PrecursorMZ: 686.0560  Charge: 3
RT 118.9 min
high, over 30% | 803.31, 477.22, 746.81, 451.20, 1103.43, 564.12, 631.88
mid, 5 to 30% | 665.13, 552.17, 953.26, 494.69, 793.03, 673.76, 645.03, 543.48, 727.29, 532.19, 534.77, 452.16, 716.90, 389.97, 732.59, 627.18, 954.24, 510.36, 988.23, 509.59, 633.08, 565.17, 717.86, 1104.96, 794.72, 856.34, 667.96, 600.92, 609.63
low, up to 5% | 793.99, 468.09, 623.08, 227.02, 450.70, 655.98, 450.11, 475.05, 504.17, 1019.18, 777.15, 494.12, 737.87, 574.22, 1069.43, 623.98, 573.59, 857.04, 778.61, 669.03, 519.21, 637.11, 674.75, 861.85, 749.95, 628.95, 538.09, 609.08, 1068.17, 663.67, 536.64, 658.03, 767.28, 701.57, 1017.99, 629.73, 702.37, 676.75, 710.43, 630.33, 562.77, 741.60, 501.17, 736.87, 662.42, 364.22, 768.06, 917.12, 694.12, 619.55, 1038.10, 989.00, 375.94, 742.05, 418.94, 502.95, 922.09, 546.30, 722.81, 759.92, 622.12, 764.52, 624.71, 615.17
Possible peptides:
- [TMTpro]-AVGTGLNADPEYIK[TMTpro]: secure, 99%
Precursor mass error: -1.7 ppm
Matched intensity: 62%
Bond coverage: 8 of 13
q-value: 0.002
Precursor neutral mass: 2055.146 Da
Peptide ends: one end was not made by the enzyme
Residues the ladder does not order: A1-G3, T4-L6, N7-A8
Labelled peaks:
451.20 y1
452.16 y1 M+1
477.22 y5++
494.69 b8++
504.17 a3
532.19 b3
534.77 y6++
552.17 b9++
564.12 y2
565.17 y2 M+1
627.18 y8++
665.13 b11++
727.29 y3
746.81 b12++
803.31 b6 or b13++
856.34 y4
953.26 y5
954.24 y5 M+1
1103.43 b9

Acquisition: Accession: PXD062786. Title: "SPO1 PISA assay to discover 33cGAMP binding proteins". Organism: Bacillus phage SPO1. Sample details: material: phage-infected cell lysate; extract: soluble protein after heat treatment (PISA); multiplexed conditions: buffer control, 3′3′-cGAMP 200 µM, 3′3′-cGG 200 µM; heat gradient 48–58 °C. Proteins were subjected to digestion with trypsin. Which instrument and fragmentation? Orbitrap Eclipse and CID. Expect fragment mass errors of up to 0.5 m/z.